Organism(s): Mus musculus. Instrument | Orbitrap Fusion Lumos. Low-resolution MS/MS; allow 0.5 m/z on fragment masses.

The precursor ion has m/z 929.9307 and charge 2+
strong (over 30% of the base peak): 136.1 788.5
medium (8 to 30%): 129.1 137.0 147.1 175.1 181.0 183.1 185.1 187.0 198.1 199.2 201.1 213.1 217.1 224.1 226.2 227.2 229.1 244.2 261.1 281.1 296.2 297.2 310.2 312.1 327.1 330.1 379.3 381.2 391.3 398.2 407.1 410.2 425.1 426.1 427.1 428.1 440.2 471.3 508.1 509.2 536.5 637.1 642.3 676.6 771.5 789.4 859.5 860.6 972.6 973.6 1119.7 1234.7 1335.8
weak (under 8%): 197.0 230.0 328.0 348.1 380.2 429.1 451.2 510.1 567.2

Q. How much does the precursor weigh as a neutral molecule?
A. That works out to 1857.847 Da: (m/z − 1.00728) × 2.

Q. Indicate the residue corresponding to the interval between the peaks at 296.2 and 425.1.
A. Observed difference: 128.9. Matching residue: glutamate (E). Residue mass: 129.0.

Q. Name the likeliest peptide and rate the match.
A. S(ph)QEVTDFLAPLQTSSR
Reliability: high
Next best: none in contention

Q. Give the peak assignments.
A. 175.1 = y1 | 788.5 = y7 | 972.6 = y9 | 1119.7 = y10 | 1234.7 = y11 | 1335.8 = y12 | 296.2 = b2 | 425.1 = b3 | 244.2 = y2-18 | 198.1 = b2-98 | 327.1 = b3-98 | 407.1 = b3-18 | 642.3 = b6-98 | 859.5 = y8 or a7

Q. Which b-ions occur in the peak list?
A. b2 and b3.

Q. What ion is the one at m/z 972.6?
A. You are looking at y9 at m/z 972.6, which corresponds to the last 9 residues (LAPLQTSSR), charge 1+.